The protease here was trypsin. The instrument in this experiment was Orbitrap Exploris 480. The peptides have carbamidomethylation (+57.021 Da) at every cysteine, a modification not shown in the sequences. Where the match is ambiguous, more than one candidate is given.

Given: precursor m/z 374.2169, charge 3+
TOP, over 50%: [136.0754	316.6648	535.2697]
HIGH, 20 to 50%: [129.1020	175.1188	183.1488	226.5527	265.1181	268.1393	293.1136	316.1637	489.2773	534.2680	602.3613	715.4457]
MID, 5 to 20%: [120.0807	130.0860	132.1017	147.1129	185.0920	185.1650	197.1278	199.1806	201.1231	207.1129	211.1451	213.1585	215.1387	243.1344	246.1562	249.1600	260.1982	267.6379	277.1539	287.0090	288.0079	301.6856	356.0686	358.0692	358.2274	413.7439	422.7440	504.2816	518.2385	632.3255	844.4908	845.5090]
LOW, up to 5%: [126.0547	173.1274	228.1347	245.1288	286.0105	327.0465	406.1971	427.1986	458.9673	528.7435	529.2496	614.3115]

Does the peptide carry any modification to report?
No, there is none to report.

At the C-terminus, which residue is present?
R (arginine).

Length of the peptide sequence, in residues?
9 amino acid residues.

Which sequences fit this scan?
LYELLDKAR
Probability correct: 0.99

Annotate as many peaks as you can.
y(1) = 175.1188; y(2) = 246.1562; y(4) = 489.2773; y(5) = 602.3613; y(5)++ = 301.6856; y(6) = 715.4457; y(6)++ = 358.2274; y(7) = 844.4908; y(7)++ = 422.7440; y(8)++ = 504.2816; b(2) = 277.1539; b(3) = 406.1971; y(7)-H2O++ = 413.7439; a(2) = 249.1600; imm. Y = 136.0754

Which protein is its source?
Phosphate butyryltransferase (CBS1_01035, A0ABX5QPS2), residues 4 to 12.

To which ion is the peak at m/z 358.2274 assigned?
What appears at m/z 358.2274 is y(6)++, namely the last 6 residues (LLDKAR), charge 2+.